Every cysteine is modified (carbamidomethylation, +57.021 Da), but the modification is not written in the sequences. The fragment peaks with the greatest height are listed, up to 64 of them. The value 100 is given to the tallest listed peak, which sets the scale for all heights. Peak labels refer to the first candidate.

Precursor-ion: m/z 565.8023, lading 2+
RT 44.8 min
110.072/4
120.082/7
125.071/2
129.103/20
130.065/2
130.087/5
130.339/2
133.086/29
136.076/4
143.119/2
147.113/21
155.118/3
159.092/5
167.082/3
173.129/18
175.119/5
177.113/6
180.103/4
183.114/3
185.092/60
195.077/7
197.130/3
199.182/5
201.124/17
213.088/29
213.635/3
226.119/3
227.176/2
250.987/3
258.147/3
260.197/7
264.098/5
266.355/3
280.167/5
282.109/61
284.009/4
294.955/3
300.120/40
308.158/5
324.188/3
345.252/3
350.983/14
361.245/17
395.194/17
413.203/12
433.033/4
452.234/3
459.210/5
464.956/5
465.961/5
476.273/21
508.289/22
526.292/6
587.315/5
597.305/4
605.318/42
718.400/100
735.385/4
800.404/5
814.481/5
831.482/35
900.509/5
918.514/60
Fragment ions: y1 +K 147.113 | y2 +L 260.197 | y3 +T 361.245 | y4 +N[+0.9840] 476.273 | y5 +E 605.318 | y6 +L 718.400 | y7 +L 831.482 | y8 +S 918.514 | y9^2+ +P 508.289 | b2 +DP 213.088 | b3 +S 300.120 | b4 +L 413.203 | b5 +L 526.292 | y1-H2O 129.103 | y1-NH3 130.087 | y8-H2O 900.509 | b2-H2O 195.077 | b3-H2O 282.109 | b4-H2O 395.194 | a2 185.092 | internal SL-CO 173.129 | internal SL-H2O 183.114 | internal LL-CO 199.182 | internal SL 201.124 | internal LL 227.176 | internal LEN[+0.9840]T 459.210
Best hit: DPSLLEN[+0.9840]TLK [confident, 99%]
Theoretical neutral mass: 1129.5867 Da
Share of listed intensity explained: 78%
From protein: Spermatogenesis-associated protein 1 (SPATA1, Q5VX52)
Observed mass: 1129.590 Da
Residues whose order the peaks leave open: none

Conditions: Sample species: Homo sapiens. The proteins underwent trypsin digestion. MS/MS fragmentation: HCD.